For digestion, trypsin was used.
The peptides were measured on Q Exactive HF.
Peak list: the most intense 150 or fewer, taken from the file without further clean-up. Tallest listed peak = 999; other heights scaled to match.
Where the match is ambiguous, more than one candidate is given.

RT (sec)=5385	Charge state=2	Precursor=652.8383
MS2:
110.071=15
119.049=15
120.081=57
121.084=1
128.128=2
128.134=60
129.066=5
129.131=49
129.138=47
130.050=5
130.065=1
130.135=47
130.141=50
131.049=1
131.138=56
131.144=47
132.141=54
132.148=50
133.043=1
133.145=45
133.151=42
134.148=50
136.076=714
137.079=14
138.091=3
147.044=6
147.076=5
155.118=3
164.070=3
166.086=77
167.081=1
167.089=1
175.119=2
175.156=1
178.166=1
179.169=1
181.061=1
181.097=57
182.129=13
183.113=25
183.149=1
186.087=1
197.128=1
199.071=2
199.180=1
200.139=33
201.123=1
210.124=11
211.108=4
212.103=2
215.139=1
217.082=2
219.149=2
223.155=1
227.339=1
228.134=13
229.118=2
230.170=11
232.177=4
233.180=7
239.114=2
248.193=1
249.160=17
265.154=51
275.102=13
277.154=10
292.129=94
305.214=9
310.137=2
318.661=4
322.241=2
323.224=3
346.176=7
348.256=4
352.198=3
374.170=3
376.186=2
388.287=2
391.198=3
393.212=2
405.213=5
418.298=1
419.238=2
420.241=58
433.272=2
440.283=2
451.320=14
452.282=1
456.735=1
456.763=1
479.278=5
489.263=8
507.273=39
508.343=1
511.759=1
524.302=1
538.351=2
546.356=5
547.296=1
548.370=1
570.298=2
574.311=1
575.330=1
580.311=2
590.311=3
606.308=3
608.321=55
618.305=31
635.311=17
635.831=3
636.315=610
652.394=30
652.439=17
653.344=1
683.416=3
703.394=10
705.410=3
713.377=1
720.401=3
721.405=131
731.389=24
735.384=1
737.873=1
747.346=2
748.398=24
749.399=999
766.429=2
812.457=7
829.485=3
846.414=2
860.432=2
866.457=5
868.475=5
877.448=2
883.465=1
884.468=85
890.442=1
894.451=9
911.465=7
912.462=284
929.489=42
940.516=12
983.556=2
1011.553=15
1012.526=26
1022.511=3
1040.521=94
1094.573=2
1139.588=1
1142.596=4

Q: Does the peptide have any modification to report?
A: Yes - a TMTpro tag on the N-terminus.

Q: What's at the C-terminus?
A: Phenylalanine, written F.

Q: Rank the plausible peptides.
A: {"[TMTpro]-DSELYQVF": "confident"}

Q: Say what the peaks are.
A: 120.081 [imm F], 121.084 [imm F 13C], 128.128 [reporter ion], 128.134 [reporter ion], 129.131 [reporter ion], 129.138 [reporter ion], 130.135 [reporter ion], 130.141 [reporter ion], 131.138 [reporter ion], 131.144 [reporter ion], 132.141 [reporter ion], 132.148 [reporter ion], 133.145 [reporter ion], 133.151 [reporter ion], 134.148 [reporter ion], 136.076 [imm Y], 137.079 [imm Y 13C], 166.086 [y1], 167.089 [y1 13C], 199.071 [int SE-H2O], 200.139 [int QV-CO], 217.082 [int SE], 228.134 [int QV], 249.160 [int LY-CO], 265.154 [y2], 277.154 [int LY], 292.129 [int YQ], 305.214 [tag ion], 376.186 [y3-NH3], 391.198 [int YQV], 393.212 [y3], 405.213 [int LYQ], 420.241 [b1], 479.278 [a2], 489.263 [b2-H2O], 507.273 [b2], 608.321 [a3], 618.305 [b3-H2O], 636.315 [b3], 721.405 [a4], 731.389 [b4-H2O], 749.399 [b4], 884.468 [a5], 894.451 [b5-H2O], 912.462 [b5], 1012.526 [a6], 1022.511 [b6-H2O], 1040.521 [b6], 1139.588 [b7]

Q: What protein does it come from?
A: Dihydropyrimidinase-related protein 5 (Dpysl5, Q9JHU0), residues 171 to 178.

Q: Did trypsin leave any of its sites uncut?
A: It has none.

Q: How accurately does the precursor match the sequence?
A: The theoretical value, m/z 652.8383, yields a relative error of 0.0 ppm.